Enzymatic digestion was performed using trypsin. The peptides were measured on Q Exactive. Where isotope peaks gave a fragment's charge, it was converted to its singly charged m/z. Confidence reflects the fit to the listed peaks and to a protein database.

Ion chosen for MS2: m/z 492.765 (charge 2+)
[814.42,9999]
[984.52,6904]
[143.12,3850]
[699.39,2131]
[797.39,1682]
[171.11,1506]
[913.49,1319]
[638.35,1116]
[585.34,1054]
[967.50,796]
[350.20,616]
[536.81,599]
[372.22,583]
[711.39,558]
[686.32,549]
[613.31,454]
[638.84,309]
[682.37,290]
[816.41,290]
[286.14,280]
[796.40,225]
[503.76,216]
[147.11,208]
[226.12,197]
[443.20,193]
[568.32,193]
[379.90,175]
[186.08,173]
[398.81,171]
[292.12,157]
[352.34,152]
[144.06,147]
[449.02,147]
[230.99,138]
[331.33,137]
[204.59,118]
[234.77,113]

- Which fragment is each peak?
  a2 (143.12), y1 (147.11), b2 (171.11), int. PQ (226.12), b3 (286.14), y6++ (350.20), y3 (372.22), int. DNGR (443.20), y5-NH3 (568.32), y5 (585.34), b6 (613.31), y6-NH3 (682.37), y6 (699.39), y7-H2O (796.40), y7-NH3 (797.39), y7 (814.42), y8 (913.49), p (984.52)

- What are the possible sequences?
  AVDNGRPQK - near certain, 99%

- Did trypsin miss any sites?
  It has none.

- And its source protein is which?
  Protocadherin Fat 1 (FAT1, Q14517), residues 1327 to 1335; number of other genes with the same peptide: 1.

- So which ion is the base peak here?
  The signal at m/z 814.42 corresponds to y7, namely the last 7 residues (DNGRPQK), charge 1+.

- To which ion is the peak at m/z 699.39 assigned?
  m/z 699.39 is due to y6, that is, the last 6 residues (NGRPQK), charge 1+.